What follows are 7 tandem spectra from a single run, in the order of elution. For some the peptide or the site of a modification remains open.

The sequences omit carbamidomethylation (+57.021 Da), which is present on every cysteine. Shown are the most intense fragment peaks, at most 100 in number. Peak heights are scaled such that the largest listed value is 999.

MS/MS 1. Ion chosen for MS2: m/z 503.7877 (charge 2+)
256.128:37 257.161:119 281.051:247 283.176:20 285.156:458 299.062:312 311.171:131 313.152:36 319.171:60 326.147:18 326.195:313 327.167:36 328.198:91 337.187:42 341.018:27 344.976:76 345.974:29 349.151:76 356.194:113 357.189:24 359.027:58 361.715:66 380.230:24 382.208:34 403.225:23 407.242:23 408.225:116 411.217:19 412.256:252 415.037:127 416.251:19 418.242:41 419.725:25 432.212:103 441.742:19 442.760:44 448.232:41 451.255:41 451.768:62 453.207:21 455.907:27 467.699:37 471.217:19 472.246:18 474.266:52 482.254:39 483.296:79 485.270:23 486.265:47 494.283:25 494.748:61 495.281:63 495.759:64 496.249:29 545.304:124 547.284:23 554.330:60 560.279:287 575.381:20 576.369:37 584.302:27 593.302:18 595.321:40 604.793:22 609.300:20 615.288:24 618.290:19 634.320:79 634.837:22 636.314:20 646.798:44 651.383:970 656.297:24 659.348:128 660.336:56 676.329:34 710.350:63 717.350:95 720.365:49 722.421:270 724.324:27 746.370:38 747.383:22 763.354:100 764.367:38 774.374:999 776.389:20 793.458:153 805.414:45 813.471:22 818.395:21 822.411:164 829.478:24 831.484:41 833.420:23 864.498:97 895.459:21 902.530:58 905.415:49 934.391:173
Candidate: AAAAAPAAPAPK
Confidence: 99%
Runners-up: none
Ion assignments: 651.383 = y7 | 285.156 = b4 | 326.195 = y7^2 | 722.421 = y8 | 412.256 = y4 | 793.458 = y9 | 311.171 = internal AAAP | 257.161 = a4 | 408.225 = internal PAAPA | 356.194 = b5 | 864.498 = y10 | 328.198 = a5 | 483.296 = y5 | 361.715 = y8^2 | 554.330 = y6 | 337.187 = internal PAAP | 595.321 = b8

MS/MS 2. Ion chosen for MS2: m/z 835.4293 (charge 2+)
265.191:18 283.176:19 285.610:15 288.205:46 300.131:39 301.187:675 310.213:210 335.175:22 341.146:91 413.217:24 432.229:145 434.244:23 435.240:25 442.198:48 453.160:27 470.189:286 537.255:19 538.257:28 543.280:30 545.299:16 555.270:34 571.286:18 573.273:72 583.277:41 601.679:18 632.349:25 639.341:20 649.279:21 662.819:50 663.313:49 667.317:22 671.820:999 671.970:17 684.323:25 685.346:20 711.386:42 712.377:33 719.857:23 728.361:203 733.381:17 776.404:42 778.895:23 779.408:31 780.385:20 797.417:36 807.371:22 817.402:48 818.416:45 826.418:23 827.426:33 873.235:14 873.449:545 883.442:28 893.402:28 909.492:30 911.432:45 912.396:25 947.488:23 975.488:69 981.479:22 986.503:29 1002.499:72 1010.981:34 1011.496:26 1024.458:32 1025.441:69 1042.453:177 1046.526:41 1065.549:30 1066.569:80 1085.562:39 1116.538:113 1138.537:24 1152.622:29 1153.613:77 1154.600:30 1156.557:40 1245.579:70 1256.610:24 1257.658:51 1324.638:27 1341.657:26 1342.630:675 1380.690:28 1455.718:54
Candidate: ITIPENEPGSSIMPGK
Confidence: 99%
Runners-up: none
Ion assignments: 671.820 = y13^2 | 301.187 = y3 | 1342.630 = y13 | 873.449 = y9 | 470.189 = internal PENE | 310.213 = b3-H2O | 728.361 = y14^2 | 432.229 = y4 | 1116.538 = y11 | 341.146 = internal PEN | 1002.499 = y10 | 573.273 = internal PGSSIM | 1245.579 = y12 | 1455.718 = y14 | 662.819 = y13-H2O^2 | 663.313 = y13-NH3^2 | 776.404 = y8 | 797.417 = b7 | 1324.638 = y13-H2O | 632.349 = y6 | 778.895 = y15^2 | 826.418 = prec-H2O^2 | 719.857 = y14-NH3^2 | 780.385 = b7-NH3 | 283.176 = y3-H2O

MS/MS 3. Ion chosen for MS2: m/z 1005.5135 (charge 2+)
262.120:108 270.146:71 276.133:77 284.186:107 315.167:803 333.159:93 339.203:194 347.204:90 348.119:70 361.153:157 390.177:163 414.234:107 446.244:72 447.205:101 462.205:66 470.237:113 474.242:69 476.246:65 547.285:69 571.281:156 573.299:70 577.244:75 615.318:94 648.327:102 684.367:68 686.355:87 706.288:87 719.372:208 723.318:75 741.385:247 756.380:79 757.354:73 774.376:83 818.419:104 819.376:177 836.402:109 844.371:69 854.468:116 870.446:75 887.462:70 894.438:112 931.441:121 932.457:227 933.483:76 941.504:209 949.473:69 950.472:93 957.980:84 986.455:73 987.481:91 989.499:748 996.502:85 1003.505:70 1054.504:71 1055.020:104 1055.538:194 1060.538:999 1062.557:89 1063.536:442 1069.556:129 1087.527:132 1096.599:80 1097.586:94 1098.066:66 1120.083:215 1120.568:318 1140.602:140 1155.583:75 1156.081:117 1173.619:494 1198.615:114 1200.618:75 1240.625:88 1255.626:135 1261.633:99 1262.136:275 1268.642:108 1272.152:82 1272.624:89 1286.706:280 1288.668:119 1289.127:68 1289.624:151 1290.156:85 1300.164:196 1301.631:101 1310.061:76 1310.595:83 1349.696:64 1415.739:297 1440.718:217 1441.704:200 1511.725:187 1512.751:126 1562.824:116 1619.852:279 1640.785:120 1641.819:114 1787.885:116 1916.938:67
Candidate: NFQGFELIAGNVATAEATR with an M+1 precursor
Confidence: 99%
Runners-up: none
Ion assignments: 1060.538 = y11 | 989.499 = y10 | 1173.619 = y12 | 1415.739 = y14 | 1286.706 = y13 | 1619.852 = y16 | 932.457 = b8-NH3 | 719.372 = y7 | 819.376 = b7-NH3 | 390.177 = b3 | 1562.824 = y15 | 836.402 = b7 | 262.120 = b2 | 648.327 = y6 | 447.205 = b4 | 950.472 = b8+i | 347.204 = y3 | 1272.624 = b12-H2O | 706.288 = b6-NH3 | 996.502 = prec-NH3^2 | 577.244 = b5-NH3 | 723.318 = b6 | 1003.505 = b9-NH3 | 547.285 = y5 | 949.473 = b8 | 476.246 = y4

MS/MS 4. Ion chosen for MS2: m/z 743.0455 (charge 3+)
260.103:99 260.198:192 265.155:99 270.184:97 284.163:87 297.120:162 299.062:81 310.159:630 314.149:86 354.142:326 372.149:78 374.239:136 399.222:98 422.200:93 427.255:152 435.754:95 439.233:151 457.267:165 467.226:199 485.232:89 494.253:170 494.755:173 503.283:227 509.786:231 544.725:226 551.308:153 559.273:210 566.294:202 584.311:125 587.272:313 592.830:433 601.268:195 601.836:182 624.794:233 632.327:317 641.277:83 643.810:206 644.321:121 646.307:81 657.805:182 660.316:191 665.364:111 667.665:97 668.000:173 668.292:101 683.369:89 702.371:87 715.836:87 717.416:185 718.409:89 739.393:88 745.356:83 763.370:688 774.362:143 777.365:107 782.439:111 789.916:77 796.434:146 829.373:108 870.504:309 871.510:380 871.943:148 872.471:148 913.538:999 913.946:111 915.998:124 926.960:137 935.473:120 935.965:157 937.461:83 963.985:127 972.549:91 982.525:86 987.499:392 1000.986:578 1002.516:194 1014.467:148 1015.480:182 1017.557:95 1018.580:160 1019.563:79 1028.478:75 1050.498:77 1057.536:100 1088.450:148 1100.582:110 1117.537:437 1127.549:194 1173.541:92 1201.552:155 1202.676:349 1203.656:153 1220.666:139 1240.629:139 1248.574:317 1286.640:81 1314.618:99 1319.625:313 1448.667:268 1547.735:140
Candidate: LIMQYASENLIPVTLELGGK with a calcium ion in place of two protons (+37.947 Da); the site is not settled
Confidence: 40%
Runners-up: none
Ion assignments: 913.538 = y9 | 1000.986 = y18^2 | 503.283 = y5 | 717.416 = y7 | 668.000 = y18^3+i | 457.267 = y9^2 | 1088.450 = b9 | 926.960 = y17-NH3^2 | 374.239 = y4 | 935.473 = y17^2 | 1057.536 = y19^2 | 1314.618 = b11 | 667.665 = y18^3 | 702.371 = b6-H2O | 789.916 = y15^2

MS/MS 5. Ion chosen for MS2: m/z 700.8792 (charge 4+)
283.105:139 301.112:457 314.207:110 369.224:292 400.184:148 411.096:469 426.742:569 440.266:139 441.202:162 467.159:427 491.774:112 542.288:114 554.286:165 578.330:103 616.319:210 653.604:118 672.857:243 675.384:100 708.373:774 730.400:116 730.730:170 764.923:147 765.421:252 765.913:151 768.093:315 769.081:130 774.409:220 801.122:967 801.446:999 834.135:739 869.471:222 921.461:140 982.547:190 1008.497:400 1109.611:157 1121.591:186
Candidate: DGQVVIRPIMYIALTYDHRLVDGR
Confidence: 75%
Runners-up: DGQVVIRPIM(ox)FIALTYDHRLVDGR (prob. 15%)
Ion assignments under the best match: 801.122 = y20^3 | 708.373 = y12^2 | 834.135 = y21^3 | 426.742 = y7^2 | 301.112 = b3 | 768.093 = y19^3 | 765.421 = y13^2+i | 672.857 = y11^2 | 616.319 = y10^2 | 1121.591 = b19^2 | 730.730 = y18^3+i | 1109.611 = b10 | 400.184 = b4 | 764.923 = y13^2 | 283.105 = b3-H2O | 730.400 = y18^3 | 542.288 = y5-NH3

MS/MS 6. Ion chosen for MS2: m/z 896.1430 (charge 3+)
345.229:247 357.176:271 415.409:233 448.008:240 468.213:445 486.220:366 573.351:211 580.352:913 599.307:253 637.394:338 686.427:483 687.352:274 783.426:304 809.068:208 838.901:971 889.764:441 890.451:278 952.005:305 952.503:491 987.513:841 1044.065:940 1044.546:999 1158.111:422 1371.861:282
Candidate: ELQDIIAILGMDELSEDDKLVVAR with an M+1 precursor
Confidence: 90%
Runners-up: none
Ion assignments: 838.901 = y15^2 | 1044.065 = y19^2 | 987.513 = y18^2 | 952.503 = y17^2+i | 468.213 = b4-H2O | 1158.111 = y21^2 | 486.220 = b4 | 952.005 = y17^2 | 783.426 = b7 | 357.176 = internal LQD | 599.307 = b5 | 345.229 = y3

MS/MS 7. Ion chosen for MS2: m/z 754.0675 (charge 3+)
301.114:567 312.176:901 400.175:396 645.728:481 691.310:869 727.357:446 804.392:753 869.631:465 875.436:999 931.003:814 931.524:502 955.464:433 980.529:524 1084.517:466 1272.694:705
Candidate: DGQVVIRPIM(ox)FIALTYDHR
Confidence: 25%
Runners-up: DGQVVIRPIMYIALTYDHR (prob. 15%)
Ion assignments under the best match: 875.436 = y7 | 312.176 = y2 | 691.310 = y5 | 931.003 = y15^2 | 804.392 = y6 | 1272.694 = b11 | 301.114 = b3 | 980.529 = y16^2 | 400.175 = b4

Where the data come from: The sample was taken from Myxococcus xanthus. The study asks how the diguanylate cyclase DmxA is recruited to the cell division site in Myxococcus xanthus and how its cytokinesis-timed c-di-GMP burst yields phenotypically similar daughter cells. Proximity labelling with miniTurbo-tagged baits (DmxA, FtsK) versus an sfGFP-miniTurbo control was used in cephalexin-treated cells to find divisome partners. Sample conditions: material: cells; treatment: biotin 100 µM and cephalexin 35 µg/ml; time: 4 h; medium: 1% CTT liquid medium; extract: streptavidin enrichment of biotinylated proteins, on-bead tryptic digest. Enzymatic digestion was performed using trypsin. Spectra from Orbitrap Exploris 480, fragmentation method HCD.